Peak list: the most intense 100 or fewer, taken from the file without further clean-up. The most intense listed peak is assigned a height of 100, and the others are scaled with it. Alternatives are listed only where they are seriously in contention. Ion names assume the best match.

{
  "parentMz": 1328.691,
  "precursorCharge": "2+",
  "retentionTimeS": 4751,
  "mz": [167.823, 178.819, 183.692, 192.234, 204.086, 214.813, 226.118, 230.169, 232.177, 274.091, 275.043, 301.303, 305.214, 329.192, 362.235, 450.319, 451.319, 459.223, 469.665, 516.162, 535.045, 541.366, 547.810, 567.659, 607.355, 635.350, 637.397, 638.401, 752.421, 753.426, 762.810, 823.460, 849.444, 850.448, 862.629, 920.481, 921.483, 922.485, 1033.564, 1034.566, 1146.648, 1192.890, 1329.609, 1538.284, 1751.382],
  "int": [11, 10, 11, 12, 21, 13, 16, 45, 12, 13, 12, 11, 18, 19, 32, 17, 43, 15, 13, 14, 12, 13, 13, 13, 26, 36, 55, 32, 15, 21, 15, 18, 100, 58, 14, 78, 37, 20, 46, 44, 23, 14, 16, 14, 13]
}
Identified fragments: 305.214 [cleaved tag]; 362.235 [b1]; 451.319 [y1]; 607.355 [a3]; 635.350 [b3]; 637.397 [y2]; 638.401 [y2 iso1]; 752.421 [y3]; 823.460 [y4]; 849.444 [b5]; 850.448 [b5 iso1]; 920.481 [b6]; 921.483 [b6 iso1]; 922.485 [b6 iso2]; 1033.564 [b7]; 1034.566 [b7 iso1]; 1146.648 [b8]
Plausible peptides:
* (+304.21)-GLC(+57.02)VDALIELSDENADWK(+304.21) (prob. 0.99)
Mods: a TMTpro tag on the N-terminus, carbamidomethylation on C3 and a TMTpro tag on K18
Chemical formula: C104[13C]14H188N24[15N]4O38S
Calculated mass: 2655.3711 Da
Intensity explained: 62%
Cleavages seen: 10 of 17
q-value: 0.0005
Measured neutral mass: 2655.367 Da
Order not shown by the fragments: L2-C3, V4-D5, E9-N14

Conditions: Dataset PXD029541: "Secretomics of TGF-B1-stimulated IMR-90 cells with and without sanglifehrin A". organism=Homo sapiens. Recorded for this sample: strain: IMR-90; material: lung fibroblast culture supernatant (secretome); method: TMT multiplexed, Orbitrap Fusion Lumos; extract: tryptic peptides. Protease used: trypsin.